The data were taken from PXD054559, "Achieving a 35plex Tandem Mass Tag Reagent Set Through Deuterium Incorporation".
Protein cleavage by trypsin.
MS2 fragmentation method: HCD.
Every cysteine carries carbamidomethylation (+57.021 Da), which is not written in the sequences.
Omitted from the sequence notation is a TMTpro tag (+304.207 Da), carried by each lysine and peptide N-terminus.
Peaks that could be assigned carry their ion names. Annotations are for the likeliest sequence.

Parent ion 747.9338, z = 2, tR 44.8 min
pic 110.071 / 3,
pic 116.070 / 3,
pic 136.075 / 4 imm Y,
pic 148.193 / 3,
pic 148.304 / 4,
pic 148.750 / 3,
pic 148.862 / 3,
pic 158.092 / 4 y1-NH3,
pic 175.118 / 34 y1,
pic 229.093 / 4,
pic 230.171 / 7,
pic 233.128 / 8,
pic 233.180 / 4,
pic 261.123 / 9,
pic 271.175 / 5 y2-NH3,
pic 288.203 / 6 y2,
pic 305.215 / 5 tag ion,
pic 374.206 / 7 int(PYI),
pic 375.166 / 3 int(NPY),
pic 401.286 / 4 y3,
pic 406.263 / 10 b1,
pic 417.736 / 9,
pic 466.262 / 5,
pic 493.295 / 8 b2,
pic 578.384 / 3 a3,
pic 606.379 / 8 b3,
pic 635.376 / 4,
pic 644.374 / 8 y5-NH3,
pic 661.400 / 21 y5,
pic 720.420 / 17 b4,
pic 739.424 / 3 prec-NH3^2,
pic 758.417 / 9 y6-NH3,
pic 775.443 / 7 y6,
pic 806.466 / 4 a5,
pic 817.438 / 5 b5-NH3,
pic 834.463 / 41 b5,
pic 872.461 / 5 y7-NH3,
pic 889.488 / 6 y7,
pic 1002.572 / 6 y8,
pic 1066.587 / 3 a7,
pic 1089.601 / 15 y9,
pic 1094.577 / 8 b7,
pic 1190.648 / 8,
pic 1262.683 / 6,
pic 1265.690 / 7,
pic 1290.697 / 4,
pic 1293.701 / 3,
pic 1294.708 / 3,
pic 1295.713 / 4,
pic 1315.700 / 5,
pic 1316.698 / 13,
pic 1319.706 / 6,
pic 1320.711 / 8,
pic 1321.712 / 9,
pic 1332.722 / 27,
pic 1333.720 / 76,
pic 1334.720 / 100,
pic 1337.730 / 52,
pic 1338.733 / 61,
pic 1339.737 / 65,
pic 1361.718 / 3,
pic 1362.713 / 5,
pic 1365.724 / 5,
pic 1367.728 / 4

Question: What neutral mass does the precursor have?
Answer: The expression (m/z − 1.00728) × 2 evaluates to 1493.853 Da.

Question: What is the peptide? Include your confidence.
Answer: TSLNNPYIIR
Probability correct: 99%
Other candidates: none

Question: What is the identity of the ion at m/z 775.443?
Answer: The peak at m/z 775.443 belongs to y6, i.e. the last 6 residues (NPYIIR), charge 1+.

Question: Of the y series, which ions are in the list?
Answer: y1, y2, y3, y5, y6, y7, y8 and y9.

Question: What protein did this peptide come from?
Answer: Ribonuclease P protein subunit p38 (RPP38, P78345), residues 23 to 32.

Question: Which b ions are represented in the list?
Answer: b1, b2, b3, b4, b5 and b7.